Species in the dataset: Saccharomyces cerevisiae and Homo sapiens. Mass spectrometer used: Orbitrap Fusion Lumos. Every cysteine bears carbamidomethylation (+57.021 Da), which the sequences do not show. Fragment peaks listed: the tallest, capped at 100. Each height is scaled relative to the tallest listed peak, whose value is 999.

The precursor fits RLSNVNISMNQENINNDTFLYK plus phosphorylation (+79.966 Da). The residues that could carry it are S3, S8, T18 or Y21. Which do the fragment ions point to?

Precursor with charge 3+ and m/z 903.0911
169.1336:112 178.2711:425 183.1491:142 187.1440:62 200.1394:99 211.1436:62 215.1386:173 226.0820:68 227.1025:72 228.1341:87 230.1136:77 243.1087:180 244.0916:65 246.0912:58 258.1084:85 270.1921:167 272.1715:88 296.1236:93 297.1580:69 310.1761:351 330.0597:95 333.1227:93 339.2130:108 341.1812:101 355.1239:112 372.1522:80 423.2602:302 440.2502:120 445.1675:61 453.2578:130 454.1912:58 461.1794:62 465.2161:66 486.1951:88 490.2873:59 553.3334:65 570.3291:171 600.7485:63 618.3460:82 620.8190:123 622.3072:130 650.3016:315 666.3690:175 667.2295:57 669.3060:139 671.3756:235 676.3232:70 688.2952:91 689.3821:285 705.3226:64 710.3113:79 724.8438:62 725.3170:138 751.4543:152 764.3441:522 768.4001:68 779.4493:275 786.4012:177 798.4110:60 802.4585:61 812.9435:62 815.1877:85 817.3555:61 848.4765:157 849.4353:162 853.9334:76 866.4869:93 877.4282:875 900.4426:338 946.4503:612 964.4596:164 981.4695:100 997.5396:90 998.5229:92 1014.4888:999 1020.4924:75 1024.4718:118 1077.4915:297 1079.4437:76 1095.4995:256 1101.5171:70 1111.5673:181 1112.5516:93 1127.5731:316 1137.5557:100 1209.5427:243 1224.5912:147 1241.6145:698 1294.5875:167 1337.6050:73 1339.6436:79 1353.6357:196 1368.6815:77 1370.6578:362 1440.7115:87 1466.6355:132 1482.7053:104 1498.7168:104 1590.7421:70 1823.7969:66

Judged by b5 at 650.3016, b6 at 764.3441 and b7 at 877.4282, the fit is to S3 and not to S8. Agreement with b7 at 877.4282, y8 at 1014.4888 and y10 at 1241.6145 is found for S3 but not for T18. S3 accounts for b7 at 877.4282, y8 at 1014.4888 and y10 at 1241.6145, which Y21 cannot do. It sits on S3: RLS(ph)NVNISMNQENINNDTFLYK.

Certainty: high
Assigned peaks:
* 200.1394 = internal NI-CO
* 226.0820 = internal EN-H2O
* 228.1341 = internal NI
* 230.1136 = internal QE-CO
* 243.1087 = internal NQ
* 244.0916 = internal EN
* 246.0912 = internal MN
* 258.1084 = internal QE
* 270.1921 = b2
* 310.1761 = y2
* 333.1227 = internal SMN
* 339.2130 = b3-H3PO4
* 372.1522 = internal NQE
* 423.2602 = y3
* 445.1675 = internal NNDT
* 453.2578 = b4-H3PO4
* 461.1794 = internal SMNQ
* 486.1951 = internal NQEN
* 570.3291 = y4
* 622.3072 = a5
* 650.3016 = b5
* 666.3690 = b6-H3PO4
* 669.3060 = b11 2+
* 671.3756 = y5
* 725.3170 = b12-NH3 2+
* 764.3441 = b6
* 779.4493 = b7-H3PO4
* 786.4012 = y6
* 849.4353 = a7
* 866.4869 = b8-H3PO4
* 877.4282 = b7
* 900.4426 = y7
* 946.4503 = b8-H2O
* 964.4596 = b8
* 1014.4888 = y8
* 1077.4915 = b9-H2O
* 1095.4995 = b9
* 1111.5673 = b10-H3PO4
* 1127.5731 = y9
* 1209.5427 = b10
* 1224.5912 = y10-NH3
* 1241.6145 = y10
* 1337.6050 = b11
* 1353.6357 = y11-NH3
* 1370.6578 = y11
* 1466.6355 = b12
* 1482.7053 = b13-H3PO4
* 1498.7168 = y12